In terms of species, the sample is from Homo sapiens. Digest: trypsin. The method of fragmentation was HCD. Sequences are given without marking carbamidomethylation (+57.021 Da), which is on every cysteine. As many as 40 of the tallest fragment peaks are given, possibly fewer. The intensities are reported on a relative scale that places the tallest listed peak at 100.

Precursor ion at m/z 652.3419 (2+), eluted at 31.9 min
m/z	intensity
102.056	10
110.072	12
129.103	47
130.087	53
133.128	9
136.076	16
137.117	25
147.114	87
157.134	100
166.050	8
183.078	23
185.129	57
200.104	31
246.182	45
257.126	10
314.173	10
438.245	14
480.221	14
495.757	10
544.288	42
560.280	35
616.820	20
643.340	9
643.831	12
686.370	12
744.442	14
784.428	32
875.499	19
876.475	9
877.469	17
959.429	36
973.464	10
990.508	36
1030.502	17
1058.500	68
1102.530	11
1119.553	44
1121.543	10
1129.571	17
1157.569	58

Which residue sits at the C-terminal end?
K (lysine).

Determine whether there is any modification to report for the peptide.
None.

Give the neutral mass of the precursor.
Result 1302.669 Da; calc: (m/z − 1.00728) × 2.

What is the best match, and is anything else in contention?
* ALEDMNREVVK | high, 99%

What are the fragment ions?
102.056 E immonium; 129.103 y_1-H2O; 130.087 y_1-NH3; 147.114 y_1; 157.134 a_2; 185.129 b_2; 246.182 y_2; 314.173 b_3; 438.245 y_7^2; 480.221 b_8^2; 495.757 y_8^2; 560.280 y_9^2; 616.820 y_10^2; 643.340 precursor-H2O^2; 643.831 precursor-NH3^2; 744.442 y_6; 959.429 b_8; 990.508 y_8; 1030.502 a_9; 1058.500 b_9; 1102.530 y_9-NH3; 1119.553 y_9; 1129.571 a_10; 1157.569 b_10

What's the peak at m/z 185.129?
The ion observed at m/z 185.129 is b_2. It represents the first 2 residues (AL), charge 1+.

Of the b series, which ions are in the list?
b2, b3, b8, b9 and b10.

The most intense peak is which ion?
At m/z 157.134 the ion is a_2, which denotes the first 2 residues (AL), charge 1+, minus CO.